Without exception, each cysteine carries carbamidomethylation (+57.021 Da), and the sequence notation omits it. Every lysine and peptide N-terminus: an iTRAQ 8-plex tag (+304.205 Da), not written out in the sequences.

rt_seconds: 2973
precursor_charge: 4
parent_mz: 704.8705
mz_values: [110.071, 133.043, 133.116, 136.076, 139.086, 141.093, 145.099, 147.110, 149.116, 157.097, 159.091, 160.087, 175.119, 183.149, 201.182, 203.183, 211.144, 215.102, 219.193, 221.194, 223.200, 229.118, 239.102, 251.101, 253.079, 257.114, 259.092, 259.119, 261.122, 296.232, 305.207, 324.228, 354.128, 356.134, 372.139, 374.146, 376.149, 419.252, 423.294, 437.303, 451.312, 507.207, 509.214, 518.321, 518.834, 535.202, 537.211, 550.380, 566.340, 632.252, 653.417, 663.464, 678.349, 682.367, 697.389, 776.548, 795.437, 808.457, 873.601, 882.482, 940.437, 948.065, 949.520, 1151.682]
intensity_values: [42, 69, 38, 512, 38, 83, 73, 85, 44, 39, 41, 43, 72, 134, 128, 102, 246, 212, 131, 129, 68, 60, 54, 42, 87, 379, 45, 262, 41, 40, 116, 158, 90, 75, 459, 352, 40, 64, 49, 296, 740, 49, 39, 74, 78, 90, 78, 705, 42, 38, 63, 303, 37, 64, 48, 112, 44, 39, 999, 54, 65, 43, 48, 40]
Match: GGVCFDLTDEQKEIQELAR (prob. 90%)
Modifications: only the fixed ones
Formula: C107[13C]14H198N32[15N]2O40S
Theoretical neutral mass: 2815.4636 Da
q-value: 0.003
Organism: Penaeus vannamei
Observed mass: 2815.453 Da
Matched peaks: 175.119 -> y1; 882.482 -> y12^2+; 419.252 -> b2; 518.321 -> b3; 678.349 -> b4; 940.437 -> b6; 133.043 -> immonium C(cam)

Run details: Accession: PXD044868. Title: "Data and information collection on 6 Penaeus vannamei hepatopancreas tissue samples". Organism: Penaeus vannamei. Sample conditions: material: hepatopancreas; treatment: white spot syndrome virus infection; time: 12 h post infection. For digestion, trypsin was used. Acquired on Q Exactive HF.